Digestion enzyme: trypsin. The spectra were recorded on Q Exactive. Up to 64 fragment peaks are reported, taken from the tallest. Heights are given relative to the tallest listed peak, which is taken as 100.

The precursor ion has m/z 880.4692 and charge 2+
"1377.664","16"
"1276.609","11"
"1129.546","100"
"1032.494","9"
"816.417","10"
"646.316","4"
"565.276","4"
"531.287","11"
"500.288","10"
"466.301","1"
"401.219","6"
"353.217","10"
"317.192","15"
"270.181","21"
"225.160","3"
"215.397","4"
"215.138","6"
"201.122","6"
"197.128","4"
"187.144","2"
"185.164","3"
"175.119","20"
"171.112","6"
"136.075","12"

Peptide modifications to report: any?
No, none to report.

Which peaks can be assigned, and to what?
b2+ (171.112); y1+ (175.119); internal IT-CO (187.144); internal IT-H2O (197.128); internal IT (215.138); b3+ (270.181); y3+ (317.192); b5-H2O+ (466.301); y5+ (531.287); y11++ (565.276); y6+ (646.316); y10+ (1032.494); y11+ (1129.546); y12+ (1276.609); y13+ (1377.664)

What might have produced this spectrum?
* IGVITFPGTLDDVDAAR (prob. 99%)

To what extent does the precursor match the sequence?
The theoretical value, m/z 880.4649, yields a relative error of +4.9 ppm.